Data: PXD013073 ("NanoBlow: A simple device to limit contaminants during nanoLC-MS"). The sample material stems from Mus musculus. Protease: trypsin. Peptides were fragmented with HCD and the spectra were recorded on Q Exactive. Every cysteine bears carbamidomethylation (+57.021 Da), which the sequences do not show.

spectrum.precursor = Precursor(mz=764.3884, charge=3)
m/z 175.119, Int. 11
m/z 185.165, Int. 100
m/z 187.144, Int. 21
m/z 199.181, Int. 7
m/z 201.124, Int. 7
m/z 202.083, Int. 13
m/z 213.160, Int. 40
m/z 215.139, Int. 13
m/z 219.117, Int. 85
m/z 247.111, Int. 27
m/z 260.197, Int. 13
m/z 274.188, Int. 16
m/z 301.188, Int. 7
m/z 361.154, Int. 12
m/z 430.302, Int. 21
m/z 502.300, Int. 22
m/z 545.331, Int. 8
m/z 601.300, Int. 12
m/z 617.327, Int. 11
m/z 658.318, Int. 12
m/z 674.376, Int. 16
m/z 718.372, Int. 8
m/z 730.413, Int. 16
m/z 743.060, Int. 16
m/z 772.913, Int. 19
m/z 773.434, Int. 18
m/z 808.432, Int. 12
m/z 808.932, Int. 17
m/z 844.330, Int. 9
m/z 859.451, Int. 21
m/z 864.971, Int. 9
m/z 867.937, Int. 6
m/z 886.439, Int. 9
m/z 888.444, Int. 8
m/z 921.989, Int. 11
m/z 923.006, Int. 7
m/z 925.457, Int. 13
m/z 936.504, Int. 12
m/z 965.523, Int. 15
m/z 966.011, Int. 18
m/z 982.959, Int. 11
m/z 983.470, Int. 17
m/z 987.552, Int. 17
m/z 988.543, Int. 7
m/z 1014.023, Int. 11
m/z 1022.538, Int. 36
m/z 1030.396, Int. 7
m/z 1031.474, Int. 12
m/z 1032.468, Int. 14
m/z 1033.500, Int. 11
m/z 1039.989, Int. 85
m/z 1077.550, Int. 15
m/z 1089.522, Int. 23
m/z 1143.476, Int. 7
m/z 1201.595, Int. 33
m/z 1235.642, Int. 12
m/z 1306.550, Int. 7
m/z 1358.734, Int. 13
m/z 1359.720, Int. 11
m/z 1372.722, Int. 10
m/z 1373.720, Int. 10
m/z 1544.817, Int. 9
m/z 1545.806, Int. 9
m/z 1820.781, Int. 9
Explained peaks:
| m/z | ion |
|---|---|
| 260.197 | y2 +IK |
| 187.144 | y3(2+) +L |
| 430.302 | y4 +G |
| 545.331 | y5 +D |
| 674.376 | y6 +E |
| 773.434 | y7 +V |
| 936.504 | y8 +Y |
| 1235.642 | y11 +ADL |
| 1372.722 | y12 +H |
| 867.937 | y15(2+) +QSF |
| 925.457 | y16(2+) +D |
| 982.959 | y17(2+) +D |
| 1039.989 | y18(2+) +N |
| 1089.522 | y19(2+) +V |
| 213.160 | b2 +IV |
| 1031.474 | y18-NH3(2+) |
| 185.165 | a2 |
| 1373.720 | y12 isotope |
ID: IVNDDQSFHADLYVEDGLIK (0.99)
Elemental formula: C102H155N25O35
Monoisotopic mass: 2290.1117 Da
Precursor mass error: +13.8 ppm
Bond coverage: 14 of 19
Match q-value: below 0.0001
Protein's organism: Mus musculus
Measured neutral mass: 2290.143 Da